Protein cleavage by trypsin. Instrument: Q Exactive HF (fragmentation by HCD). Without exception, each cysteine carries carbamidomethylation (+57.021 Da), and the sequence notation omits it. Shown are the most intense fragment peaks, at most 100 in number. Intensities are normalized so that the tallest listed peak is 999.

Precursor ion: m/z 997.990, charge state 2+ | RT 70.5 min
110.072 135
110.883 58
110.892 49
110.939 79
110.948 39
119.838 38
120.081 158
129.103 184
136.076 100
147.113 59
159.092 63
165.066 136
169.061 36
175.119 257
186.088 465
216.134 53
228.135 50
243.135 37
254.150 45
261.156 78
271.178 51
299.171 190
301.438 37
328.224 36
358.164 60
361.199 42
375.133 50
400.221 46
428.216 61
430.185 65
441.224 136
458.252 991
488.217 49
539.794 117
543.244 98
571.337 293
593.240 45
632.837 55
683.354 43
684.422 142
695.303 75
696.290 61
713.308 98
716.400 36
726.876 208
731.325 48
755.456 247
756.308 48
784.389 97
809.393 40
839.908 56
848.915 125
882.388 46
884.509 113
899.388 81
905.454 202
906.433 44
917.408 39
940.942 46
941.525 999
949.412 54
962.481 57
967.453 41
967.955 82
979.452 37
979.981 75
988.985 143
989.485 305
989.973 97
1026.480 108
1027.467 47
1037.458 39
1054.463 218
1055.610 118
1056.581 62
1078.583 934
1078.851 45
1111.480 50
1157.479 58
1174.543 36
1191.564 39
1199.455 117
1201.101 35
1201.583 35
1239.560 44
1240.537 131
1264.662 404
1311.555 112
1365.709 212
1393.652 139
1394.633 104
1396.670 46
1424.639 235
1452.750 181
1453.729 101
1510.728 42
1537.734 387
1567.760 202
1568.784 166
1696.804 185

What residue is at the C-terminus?
Arginine [R].

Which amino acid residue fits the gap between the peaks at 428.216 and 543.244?
With a residue mass of 115.027, aspartate (D) matches the gap of 115.028.

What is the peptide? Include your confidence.
- ANIEDSTWHGEALLPWR	99%

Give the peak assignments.
110.072 → imm H
159.092 → imm W
169.061 → b2-NH3
175.119 → y1
186.088 → b2
228.135 → int NI
243.135 → int IE
271.178 → a3
299.171 → b3
358.164 → int IED
361.199 → y2
400.221 → a4
428.216 → b4
441.224 → y3-NH3
458.252 → y3
539.794 → y9 2+
543.244 → b5
571.337 → y4
632.837 → y10 2+
683.354 → y11 2+
684.422 → y5
713.308 → b7-H2O
726.876 → y12 2+
731.325 → b7
755.456 → y6
784.389 → y13 2+
809.393 → b15-NH3 2+
839.908 → y14-H2O 2+
848.915 → y14 2+
884.509 → y7
899.388 → b8-H2O
905.454 → y15 2+
917.408 → b8
941.525 → y8
962.481 → y16 2+
988.985 → precursor-H2O 2+
989.485 → precursor-NH3 2+
1054.463 → b9
1078.583 → y9
1111.480 → b10
1240.537 → b11
1264.662 → y10
1311.555 → b12
1365.709 → y11
1424.639 → b13
1452.750 → y12
1537.734 → b14
1567.760 → y13
1696.804 → y14

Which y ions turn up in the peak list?
y1, y2, y3, y4, y5, y6, y7, y8, y9, y10, y11, y12, y13, y14, y15 and y16.

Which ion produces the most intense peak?
m/z 941.525 is identified as y8, representing the last 8 residues (GEALLPWR), charge 1+.

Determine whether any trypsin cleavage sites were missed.
Count: 0.

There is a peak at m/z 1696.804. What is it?
The identity of the m/z 1696.804 peak is y14: the last 14 residues (EDSTWHGEALLPWR), charge 1+.